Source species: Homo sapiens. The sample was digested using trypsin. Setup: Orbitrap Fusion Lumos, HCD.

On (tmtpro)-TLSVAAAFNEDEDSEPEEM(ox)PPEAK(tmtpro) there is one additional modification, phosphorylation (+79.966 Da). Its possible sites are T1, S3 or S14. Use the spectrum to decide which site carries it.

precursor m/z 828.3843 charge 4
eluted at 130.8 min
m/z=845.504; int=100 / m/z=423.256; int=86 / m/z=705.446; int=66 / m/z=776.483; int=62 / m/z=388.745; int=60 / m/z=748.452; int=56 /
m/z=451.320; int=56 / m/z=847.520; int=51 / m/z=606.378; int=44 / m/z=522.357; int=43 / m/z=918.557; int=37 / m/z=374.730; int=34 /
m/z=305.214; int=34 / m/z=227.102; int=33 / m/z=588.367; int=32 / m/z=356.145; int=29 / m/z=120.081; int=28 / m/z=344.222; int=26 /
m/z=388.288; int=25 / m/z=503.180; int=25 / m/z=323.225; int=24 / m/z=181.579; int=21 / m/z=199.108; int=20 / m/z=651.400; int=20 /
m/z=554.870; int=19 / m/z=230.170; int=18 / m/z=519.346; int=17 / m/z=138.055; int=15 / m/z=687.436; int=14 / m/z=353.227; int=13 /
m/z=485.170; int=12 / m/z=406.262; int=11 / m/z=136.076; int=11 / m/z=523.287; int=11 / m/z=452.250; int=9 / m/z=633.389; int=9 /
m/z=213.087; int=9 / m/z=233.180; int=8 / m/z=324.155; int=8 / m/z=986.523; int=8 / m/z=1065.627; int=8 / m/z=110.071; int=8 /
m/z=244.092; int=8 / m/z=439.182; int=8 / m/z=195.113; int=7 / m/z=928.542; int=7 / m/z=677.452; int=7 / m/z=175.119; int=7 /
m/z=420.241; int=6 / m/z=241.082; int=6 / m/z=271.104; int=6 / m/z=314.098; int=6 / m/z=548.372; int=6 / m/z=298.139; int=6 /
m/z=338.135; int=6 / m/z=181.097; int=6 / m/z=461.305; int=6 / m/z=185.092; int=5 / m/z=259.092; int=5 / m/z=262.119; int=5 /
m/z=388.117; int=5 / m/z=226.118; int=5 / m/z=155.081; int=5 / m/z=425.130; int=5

With the modification on S14 there is a fit to b4 at 705.446, b5 at 776.483 and b6 at 847.520; with it on S3 there is not. The fragment evidence, b4 at 705.446, b5 at 776.483 and b6 at 847.520, agrees with S14 but not with T1. The location is S14: (tmtpro)-TLSVAAAFNEDEDS(ph)EPEEM(ox)PPEAK(tmtpro).

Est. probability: 99%
What each peak is:
451.320: y1
522.357: y2
651.400: y3
748.452: y4
374.730: y4++
845.504: y5
423.256: y5++
406.262: b1
519.346: b2
606.378: b3
705.446: b4
776.483: b5
847.520: b6
918.557: b7
1065.627: b8
633.389: y3-H2O
928.542: y6-CH4SO
588.367: b3-H2O
687.436: b4-H2O
677.452: a4
195.113: internal PP
199.108: internal EP-CO
227.102: internal EP
241.082: internal EE-H2O
244.092: internal NE
259.092: internal EE
262.119: internal FN
298.139: internal PEA
324.155: internal PPE
338.135: internal EPE-H2O
356.145: internal EPE
503.180: internal PEEM(ox)
120.081: Imm-F
305.214: cleaved tag